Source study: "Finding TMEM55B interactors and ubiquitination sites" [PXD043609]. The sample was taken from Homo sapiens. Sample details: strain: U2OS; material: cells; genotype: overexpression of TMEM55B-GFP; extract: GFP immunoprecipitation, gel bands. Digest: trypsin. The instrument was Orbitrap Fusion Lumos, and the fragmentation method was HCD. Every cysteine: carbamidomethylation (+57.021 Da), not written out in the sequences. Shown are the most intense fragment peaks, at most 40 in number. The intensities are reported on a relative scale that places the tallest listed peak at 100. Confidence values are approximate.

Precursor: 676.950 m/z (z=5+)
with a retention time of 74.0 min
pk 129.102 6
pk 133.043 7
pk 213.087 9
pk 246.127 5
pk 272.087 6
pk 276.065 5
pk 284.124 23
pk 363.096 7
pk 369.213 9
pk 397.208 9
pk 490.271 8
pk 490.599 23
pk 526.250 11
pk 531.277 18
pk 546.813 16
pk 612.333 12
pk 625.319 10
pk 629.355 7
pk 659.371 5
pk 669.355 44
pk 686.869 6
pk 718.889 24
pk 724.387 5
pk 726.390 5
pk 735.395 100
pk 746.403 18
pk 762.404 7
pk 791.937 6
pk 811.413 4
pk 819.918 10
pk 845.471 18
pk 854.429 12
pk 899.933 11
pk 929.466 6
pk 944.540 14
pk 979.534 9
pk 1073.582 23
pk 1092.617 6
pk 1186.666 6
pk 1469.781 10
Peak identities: y(1)-H2O 129.102, immonium C(cam) 133.043, internal PD 213.087, internal DC 276.065, internal PDA 284.124, internal SDC 363.096, internal IPDA 397.208, b(8)²⁺ 490.271, y(14)³⁺ 490.599, internal PDAIE 526.250, y(5) 531.277, b(9)²⁺ 546.813, b(10)²⁺ 612.333, internal PDAIEV 625.319, y(12)²⁺ 629.355, y(6) 659.371, b(11)²⁺ 669.355, y(13)²⁺ 686.869, b(12)²⁺ 718.889, y(14)-H2O²⁺ 726.390, y(14)²⁺ 735.395, y(7) 746.403, b(13)²⁺ 762.404, y(15)²⁺ 791.937, b(14)²⁺ 819.918, y(8) 845.471, b(15)²⁺ 899.933, y(17)²⁺ 929.466, y(9) 944.540, b(8) 979.534, y(10) 1073.582, b(9) 1092.617, y(11) 1186.666, y(14) 1469.781
Possible sequences:
1. FKENPHLIIMNVSDCIPDAIEVVSKPEGTK - firm
Formula: C149H242N38O47S2
Theoretical neutral mass: 3379.7156 Da
Intensity explained: 92%
Cleavages seen: 18 of 29
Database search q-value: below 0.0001
Protein match: Oncostatin-M-specific receptor subunit beta (OSMR, Q99650)
Species: Homo sapiens
Neutral mass: 3379.714 Da
Order not shown by the fragments: F1-I8, P26-K30